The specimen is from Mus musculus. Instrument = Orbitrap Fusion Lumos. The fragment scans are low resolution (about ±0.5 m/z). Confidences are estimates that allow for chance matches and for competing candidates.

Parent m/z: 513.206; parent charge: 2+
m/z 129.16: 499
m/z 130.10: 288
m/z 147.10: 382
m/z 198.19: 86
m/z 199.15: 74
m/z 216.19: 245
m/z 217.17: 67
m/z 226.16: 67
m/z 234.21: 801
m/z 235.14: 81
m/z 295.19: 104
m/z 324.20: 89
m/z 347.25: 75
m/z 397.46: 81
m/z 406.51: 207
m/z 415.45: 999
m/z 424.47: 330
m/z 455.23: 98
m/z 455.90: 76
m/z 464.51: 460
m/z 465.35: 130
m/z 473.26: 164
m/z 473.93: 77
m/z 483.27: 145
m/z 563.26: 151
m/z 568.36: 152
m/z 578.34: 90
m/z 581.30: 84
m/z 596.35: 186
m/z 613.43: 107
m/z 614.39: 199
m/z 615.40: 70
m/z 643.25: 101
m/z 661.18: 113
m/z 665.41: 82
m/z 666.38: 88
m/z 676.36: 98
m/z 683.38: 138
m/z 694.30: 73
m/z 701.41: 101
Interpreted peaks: y1 +K at 147.10, y2 +S at 234.21, y3 +I at 347.25, b2 +RS[Phospho] at 324.20, b4 +S[Phospho]S at 578.34, b2-H3PO4 at 226.16, b3-H2O at 473.26, b3-NH3 at 473.93, b5-H3PO4 at 581.30, b5-H2O at 661.18, b6-H3PO4 at 694.30, a1 or y1-H2O at 129.16, prec-H3PO4++ at 464.51
First choice: RS[Phospho]S[Phospho]STISK (low, 45%); or RS[Phospho]SS[Phospho]TISK (very low, 30%); or RS[Phospho]SST[Phospho]ISK (very low, 10%); or RSS[Phospho]S[Phospho]TISK (very low, 5%)
Localization is not certain.
Protein: Potassium voltage-gated channel subfamily A member 1 (Kcna1, P16388) | Residues: 444-451 | Species: Mus musculus | Observed mass: 1024.397 Da